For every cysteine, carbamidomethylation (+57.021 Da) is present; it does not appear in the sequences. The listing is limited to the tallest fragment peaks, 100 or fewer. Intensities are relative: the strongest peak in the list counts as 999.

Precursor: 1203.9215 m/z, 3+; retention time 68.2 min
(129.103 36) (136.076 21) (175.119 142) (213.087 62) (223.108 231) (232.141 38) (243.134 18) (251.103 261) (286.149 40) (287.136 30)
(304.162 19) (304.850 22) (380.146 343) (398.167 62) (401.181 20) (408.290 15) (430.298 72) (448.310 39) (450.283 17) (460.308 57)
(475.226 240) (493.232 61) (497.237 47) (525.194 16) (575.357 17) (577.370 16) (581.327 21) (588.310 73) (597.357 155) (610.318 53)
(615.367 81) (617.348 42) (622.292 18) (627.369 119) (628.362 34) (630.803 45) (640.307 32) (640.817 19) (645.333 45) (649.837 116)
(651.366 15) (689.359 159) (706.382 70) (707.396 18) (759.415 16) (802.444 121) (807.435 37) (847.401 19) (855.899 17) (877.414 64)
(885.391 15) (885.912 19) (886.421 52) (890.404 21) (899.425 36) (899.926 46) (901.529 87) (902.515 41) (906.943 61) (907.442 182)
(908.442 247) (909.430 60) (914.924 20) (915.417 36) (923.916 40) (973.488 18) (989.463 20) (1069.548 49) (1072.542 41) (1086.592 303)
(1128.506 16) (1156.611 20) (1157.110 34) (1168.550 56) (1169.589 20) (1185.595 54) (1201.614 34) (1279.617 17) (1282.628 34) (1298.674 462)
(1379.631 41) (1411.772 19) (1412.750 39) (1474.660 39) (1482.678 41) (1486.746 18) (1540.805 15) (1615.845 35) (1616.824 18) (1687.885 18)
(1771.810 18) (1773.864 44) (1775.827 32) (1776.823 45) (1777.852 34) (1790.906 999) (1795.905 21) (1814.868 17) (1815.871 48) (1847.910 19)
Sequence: (carb)-FEQEMVRAAASSSPERSYELPDGQVITIGNER
Confidence: very likely, 90%
PTMs: carbamylation on the N-terminus | Precursor mass error: +7.2 ppm | Bonds covered: 12 of 31 | Protein match: Beta-actin-like protein 2 (ACTBL2, Q562R1) | Protein positions: 224-255 | Observed mass: 3608.743 Da | Residues the ladder does not order: F1-R16, S17-Y18, G23-V25, G29-N30
Matched peaks:
136.076  Imm-Y
175.119  y1
213.087  int(PD)
223.108  int(SY-CO)
243.134  int(EL)
251.103  int(SY)
286.149  y2-H2O
287.136  y2-NH3
304.162  y2
380.146  int(SYE)
398.167  int(PDGQ)
401.181  y3-NH3
475.226  y4
493.232  int(SYEL)
497.237  int(PDGQV)
588.310  y5
610.318  int(PDGQVI)
649.837  y12++
689.359  y6
706.382  y13++
802.444  y7
1086.592  y10
1201.614  y11
1279.617  y24-H2O++
1298.674  y12
1411.772  y13
1540.805  y14
1773.864  y16-NH3
1790.906  y16

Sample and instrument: Taxon: Homo sapiens. The sample: material: liver tissue; method: LC-MS/MS, Q Exactive HF. Fragmentation was done with HCD.